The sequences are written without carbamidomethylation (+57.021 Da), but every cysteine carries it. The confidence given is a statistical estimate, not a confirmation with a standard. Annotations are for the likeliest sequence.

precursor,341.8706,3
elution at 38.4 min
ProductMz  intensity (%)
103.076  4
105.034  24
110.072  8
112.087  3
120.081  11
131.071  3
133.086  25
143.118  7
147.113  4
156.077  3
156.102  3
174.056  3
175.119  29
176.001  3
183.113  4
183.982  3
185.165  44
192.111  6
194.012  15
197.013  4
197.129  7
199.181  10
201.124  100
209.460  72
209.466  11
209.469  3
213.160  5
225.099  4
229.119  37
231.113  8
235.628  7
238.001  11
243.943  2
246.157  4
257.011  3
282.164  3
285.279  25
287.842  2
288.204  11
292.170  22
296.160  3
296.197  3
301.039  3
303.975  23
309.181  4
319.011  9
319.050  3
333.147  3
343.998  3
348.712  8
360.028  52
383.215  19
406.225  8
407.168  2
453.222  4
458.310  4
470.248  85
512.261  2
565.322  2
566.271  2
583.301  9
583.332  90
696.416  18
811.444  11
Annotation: 175.119 [y1 +R]; 246.157 [y2 +A]; 383.215 [y3 +H]; 192.111 [y3(2+)]; 470.248 [y4 +S]; 235.628 [y4(2+)]; 583.332 [y5 +I]; 292.170 [y5(2+)]; 696.416 [y6 +I]; 348.712 [y6(2+)]; 811.444 [y7 +D]; 406.225 [y7(2+)]; 213.160 [b2 +VL]; 453.222 [y4-NH3]; 565.322 [y5-H2O]; 185.165 [a2]; 183.113 [IS-H2O internal]; 201.124 [IS internal]; 225.099 [SH internal]; 229.119 [LD internal]; 110.072 [imm(H)]; 112.087 [imm(R-NH3)]
Plausible peptides: {"VLDIISHAR": "99%"}
Precursor mass error: +2.6 ppm
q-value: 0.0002
From protein: Large ribosomal subunit protein mL37 (Mrpl37, Q921S7)
Residues: 154-162
Protein's organism: Mus musculus
Order not shown by the fragments: V1-L2

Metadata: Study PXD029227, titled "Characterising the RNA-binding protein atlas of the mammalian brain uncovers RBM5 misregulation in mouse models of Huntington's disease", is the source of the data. Origin (species): Mus musculus. The digest was prepared with trypsin. Fragmentation mode: HCD.